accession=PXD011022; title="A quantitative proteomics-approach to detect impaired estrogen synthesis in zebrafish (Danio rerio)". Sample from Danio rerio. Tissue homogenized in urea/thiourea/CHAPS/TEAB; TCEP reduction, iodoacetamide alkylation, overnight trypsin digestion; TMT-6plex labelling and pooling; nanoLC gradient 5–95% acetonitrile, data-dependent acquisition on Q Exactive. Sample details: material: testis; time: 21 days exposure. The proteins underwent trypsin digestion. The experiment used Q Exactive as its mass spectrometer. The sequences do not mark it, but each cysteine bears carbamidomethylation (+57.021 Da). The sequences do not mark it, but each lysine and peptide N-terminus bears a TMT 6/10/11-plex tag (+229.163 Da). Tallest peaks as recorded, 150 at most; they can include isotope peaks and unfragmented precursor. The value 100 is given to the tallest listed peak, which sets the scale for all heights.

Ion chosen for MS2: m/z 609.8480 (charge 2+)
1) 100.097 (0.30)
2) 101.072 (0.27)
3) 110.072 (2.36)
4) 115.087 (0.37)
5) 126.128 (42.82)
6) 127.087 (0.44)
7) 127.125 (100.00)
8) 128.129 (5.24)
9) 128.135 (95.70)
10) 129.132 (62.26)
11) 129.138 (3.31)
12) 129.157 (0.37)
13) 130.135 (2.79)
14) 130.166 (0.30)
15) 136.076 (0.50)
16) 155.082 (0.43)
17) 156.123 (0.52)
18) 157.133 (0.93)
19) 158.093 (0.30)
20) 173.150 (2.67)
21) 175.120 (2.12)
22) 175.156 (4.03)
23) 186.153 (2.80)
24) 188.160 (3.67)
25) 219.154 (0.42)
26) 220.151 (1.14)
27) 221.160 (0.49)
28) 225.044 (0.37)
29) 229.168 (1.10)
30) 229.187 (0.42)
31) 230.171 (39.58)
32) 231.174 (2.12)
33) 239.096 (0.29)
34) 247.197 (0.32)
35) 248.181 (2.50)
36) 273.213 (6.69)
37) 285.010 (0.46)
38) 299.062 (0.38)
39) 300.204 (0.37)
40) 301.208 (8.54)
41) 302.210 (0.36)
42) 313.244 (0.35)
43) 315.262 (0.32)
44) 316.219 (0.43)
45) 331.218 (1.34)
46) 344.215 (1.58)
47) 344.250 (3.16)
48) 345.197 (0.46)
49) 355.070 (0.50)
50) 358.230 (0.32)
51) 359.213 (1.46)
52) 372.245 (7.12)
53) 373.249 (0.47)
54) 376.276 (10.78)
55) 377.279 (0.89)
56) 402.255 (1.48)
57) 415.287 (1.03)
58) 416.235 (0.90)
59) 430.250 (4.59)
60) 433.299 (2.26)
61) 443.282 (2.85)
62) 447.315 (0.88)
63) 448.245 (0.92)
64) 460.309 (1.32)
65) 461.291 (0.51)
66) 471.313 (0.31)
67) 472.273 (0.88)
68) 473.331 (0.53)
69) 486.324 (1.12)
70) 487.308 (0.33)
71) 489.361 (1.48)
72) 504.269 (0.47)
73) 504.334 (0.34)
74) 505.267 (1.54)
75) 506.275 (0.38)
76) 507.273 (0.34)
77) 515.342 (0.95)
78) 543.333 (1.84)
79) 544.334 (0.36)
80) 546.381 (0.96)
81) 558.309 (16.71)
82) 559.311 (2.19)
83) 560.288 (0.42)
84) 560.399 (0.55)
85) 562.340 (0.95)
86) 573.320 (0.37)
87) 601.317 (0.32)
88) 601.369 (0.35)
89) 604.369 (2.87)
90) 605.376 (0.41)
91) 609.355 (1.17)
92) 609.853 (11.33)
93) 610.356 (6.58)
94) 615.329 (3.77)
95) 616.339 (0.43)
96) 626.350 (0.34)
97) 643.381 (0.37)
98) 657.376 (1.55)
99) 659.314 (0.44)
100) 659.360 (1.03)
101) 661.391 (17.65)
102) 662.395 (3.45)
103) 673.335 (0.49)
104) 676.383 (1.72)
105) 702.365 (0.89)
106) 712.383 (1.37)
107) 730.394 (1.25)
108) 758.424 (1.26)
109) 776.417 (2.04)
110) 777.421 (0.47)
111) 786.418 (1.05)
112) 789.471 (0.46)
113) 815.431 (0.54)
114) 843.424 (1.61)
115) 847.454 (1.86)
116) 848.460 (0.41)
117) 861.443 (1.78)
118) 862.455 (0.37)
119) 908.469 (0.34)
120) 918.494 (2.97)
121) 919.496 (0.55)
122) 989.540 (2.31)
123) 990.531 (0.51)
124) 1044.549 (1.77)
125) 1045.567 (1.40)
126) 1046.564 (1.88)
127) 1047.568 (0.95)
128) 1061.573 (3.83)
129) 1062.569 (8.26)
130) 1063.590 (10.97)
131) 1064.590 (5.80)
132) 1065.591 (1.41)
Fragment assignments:
y1 +K 376.276
y3 +PM 604.369
y4 +G 661.391
y5 +D 776.417
y6 +A 847.454
y7 +A 918.494
b1 +A 301.208
b2 +A 372.245
b3 +A 443.282
b4 +D 558.309
b5 +G 615.329
b6 +P 712.383
b7 +M 843.424
y4-H2O 643.381
a1 273.213
a2 344.250
a3 415.287
a7 815.431
precursor^2+ 609.853
whole tag 230.171
reporter ion 126.128
reporter ion 127.125
reporter ion 128.129
reporter ion 128.135
reporter ion 129.132
reporter ion 129.138
reporter ion 130.135
whole tag isotope 231.174
b1 isotope 302.210
b2 isotope 373.249
y1 isotope 377.279
b4 isotope 559.311
y3 isotope 605.376
precursor^2+ isotope 610.356
y4 isotope 662.395
y5 isotope 777.421
y6 isotope 848.460
y7 isotope 919.496
Top candidate: AAADGPMK (0.99)
Mods: only the fixed ones | Elemental formula: C47[13C]8H93N11[15N]2O15S | Monoisotopic mass: 1217.6844 Da | Precursor error: -2.4 ppm | Matched intensity: 80% | Backbone bonds with an ion: 7 of 7 | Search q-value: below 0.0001
Probably co-isolated: AELNEGK/2 at m/z 609.86, with b2 430.250, y2 433.299, b3 543.333, y3 562.340, b4 657.376, y4 676.383, b5 786.418, y5 789.471